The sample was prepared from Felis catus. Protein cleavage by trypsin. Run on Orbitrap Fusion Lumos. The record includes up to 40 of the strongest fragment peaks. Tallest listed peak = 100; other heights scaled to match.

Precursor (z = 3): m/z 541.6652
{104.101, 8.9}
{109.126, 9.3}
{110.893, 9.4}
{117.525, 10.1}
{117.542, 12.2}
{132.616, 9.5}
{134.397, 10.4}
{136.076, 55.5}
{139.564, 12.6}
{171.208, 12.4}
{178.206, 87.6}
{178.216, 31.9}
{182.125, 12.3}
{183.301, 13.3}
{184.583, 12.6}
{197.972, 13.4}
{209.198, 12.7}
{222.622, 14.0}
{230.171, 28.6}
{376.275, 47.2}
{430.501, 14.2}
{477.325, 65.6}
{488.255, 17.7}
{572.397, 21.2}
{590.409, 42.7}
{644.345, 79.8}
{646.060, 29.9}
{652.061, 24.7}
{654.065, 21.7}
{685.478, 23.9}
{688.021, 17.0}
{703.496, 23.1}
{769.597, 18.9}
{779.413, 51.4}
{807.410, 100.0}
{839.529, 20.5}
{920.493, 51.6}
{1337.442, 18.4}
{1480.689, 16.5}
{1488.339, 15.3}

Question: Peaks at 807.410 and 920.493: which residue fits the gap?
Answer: With a residue mass of 113.084, leucine or isoleucine (L/I) matches the gap of 113.083.

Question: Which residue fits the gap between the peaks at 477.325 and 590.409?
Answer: Delta = 113.084; match: leucine or isoleucine (L/I) (residue mass 113.084).

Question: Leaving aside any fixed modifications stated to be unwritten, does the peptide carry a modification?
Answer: Yes, it is modified: a TMT 6/10/11-plex tag on the N-terminus, deamidation on Q2 and a TMT 6/10/11-plex tag on K10.

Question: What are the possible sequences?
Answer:
* (+229.16)-EQ(+0.98)VGYLLLTK(+229.16): 98%

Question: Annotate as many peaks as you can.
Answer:
m/z 807.410: b5
m/z 644.345: b4
m/z 477.325: y2
m/z 136.076: immonium Y
m/z 920.493: b6
m/z 779.413: a5
m/z 376.275: y1
m/z 590.409: y3
m/z 230.171: tag ion
m/z 685.478: y4-H2O
m/z 703.496: y4
m/z 572.397: y3-H2O
m/z 488.255: b2

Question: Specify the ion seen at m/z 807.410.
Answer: m/z 807.410 corresponds to b5, i.e. the first 5 residues (EQVGY), charge 1+.

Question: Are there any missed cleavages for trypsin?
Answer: None were missed.

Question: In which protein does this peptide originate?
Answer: Alpha-1-acid glycoprotein (ORM1, A0ABI7WZE4), residues 114 to 123; it is shared, with other genes numbering 1.